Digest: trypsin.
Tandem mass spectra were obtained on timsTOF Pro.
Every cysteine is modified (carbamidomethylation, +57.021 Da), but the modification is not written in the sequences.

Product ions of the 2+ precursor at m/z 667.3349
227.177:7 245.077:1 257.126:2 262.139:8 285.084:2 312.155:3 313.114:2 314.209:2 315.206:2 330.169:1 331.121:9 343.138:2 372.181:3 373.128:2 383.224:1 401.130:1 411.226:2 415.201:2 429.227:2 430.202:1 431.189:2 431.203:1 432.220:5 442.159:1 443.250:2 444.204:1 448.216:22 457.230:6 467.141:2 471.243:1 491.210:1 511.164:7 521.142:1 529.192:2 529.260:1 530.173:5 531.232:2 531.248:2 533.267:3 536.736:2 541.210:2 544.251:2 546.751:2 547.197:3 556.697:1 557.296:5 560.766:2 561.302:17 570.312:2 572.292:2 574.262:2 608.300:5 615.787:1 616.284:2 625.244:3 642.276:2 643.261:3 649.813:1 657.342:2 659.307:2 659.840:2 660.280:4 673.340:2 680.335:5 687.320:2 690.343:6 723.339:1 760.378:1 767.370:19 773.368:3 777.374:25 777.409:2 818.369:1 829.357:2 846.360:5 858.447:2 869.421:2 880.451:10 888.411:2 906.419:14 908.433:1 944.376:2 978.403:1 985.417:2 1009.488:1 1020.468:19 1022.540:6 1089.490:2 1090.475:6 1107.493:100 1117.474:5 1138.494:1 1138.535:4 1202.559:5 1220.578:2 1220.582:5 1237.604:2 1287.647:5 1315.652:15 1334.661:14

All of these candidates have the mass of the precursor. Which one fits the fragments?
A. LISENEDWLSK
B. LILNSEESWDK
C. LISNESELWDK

Best fit: C

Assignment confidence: almost certain, 99%
Fragment assignments: [(227.177, "b2"), (262.139, "y2"), (314.209, "b3"), (411.226, "b4-NH3"), (430.202, "y3-H2O"), (431.189, "y3-NH3"), (448.216, "y3"), (557.296, "b5"), (561.302, "y4"), (690.343, "y5"), (773.368, "b7"), (777.374, "y6"), (869.421, "b8-NH3"), (888.411, "y7-H2O"), (906.419, "y7"), (1020.468, "y8"), (1089.490, "y9-H2O"), (1090.475, "y9-NH3"), (1107.493, "y9"), (1202.559, "y10-H2O"), (1220.578, "y10")]